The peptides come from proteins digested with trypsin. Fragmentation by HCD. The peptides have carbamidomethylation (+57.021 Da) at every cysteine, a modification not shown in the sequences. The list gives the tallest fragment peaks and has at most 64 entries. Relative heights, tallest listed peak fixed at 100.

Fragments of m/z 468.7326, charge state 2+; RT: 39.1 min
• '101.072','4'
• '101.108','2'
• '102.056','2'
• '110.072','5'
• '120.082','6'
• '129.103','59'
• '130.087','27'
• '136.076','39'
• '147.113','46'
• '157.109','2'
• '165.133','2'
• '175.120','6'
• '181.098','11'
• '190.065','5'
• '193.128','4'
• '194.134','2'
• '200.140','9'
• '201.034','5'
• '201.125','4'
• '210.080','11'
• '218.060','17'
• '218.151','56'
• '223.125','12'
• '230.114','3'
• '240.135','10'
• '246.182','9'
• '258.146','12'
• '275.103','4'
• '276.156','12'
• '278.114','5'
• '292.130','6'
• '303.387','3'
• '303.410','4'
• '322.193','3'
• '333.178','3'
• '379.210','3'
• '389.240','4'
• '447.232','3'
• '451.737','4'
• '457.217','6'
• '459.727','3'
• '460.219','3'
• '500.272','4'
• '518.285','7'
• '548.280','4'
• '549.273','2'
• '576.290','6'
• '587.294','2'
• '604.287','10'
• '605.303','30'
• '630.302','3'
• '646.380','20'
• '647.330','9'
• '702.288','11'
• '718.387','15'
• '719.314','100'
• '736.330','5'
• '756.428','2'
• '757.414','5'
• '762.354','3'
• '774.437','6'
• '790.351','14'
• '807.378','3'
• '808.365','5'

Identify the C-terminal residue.
That is lysine (K).

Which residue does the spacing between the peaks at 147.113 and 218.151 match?
The observed gap, 71.038, agrees with the residue mass of alanine (A), 71.037.

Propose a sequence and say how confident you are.
1) REGGGFDAK (98%)

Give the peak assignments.
immonium K (101.11), immonium E (102.06), immonium F (120.08), y1-18 (129.10), y1-17 (130.09), y1 (147.11), y2-18 (200.14), y2-17 (201.13), y2 (218.15), y3 (333.18), b5 (457.22), precursor-18^2 (459.73), precursor-17^2 (460.22), a6 (576.29), b6 (604.29), b7-17 (702.29), b7 (719.31), a8 (762.35), b8 (790.35)

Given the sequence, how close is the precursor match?
Since the calculated m/z is 468.7303, the error works out to +4.9 ppm.

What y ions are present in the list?
y1, y2 and y3.

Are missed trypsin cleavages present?
The count is 1, after R1.

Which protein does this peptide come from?
Alpha-aminoadipic semialdehyde synthase, mitochondrial (BEST:CK02318, Q6NP53), residues 308 to 316; the same sequence is also encoded elsewhere (other genes: 1).